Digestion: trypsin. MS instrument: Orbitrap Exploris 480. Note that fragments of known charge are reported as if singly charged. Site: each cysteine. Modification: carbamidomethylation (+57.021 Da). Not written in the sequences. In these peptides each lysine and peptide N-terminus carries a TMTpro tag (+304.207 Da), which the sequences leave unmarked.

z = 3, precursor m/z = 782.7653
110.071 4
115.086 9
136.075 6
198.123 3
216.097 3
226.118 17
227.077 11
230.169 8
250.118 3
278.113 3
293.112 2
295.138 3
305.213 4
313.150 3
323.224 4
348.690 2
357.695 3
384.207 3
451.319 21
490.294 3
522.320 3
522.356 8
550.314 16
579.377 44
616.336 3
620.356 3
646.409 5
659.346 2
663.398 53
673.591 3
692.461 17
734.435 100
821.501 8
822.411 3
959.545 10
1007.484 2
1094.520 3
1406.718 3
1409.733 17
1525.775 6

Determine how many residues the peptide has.
It has 17 residues.

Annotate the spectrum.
{"y1": 451.319, "y2": 522.356, "y3": 579.377, "y4": 692.461, "y5": 821.501, "b3": 550.314, "b4": 663.398, "b5": 734.435, "b7": 959.545, "b12": 1525.775, "a3": 522.320, "int(PQ-CO)": 198.123, "int(QS)": 216.097, "int(PQ)": 226.118, "int(NY-CO)": 250.118, "int(NY)": 278.113, "int(YE)": 293.112, "int(PQS-H2O)": 295.138, "int(PQS)": 313.150, "imm. Y": 136.075, "whole tag": 305.213}

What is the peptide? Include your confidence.
SSALAPQSTTNYEIGAK
Conf.: 0.99

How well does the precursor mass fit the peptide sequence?
Theoretical m/z = 782.7647, thus error = +0.7 ppm.

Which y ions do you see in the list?
y1, y2, y3, y4 and y5.

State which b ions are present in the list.
b3, b4, b5, b7 and b12.

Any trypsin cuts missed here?
No missed cleavages.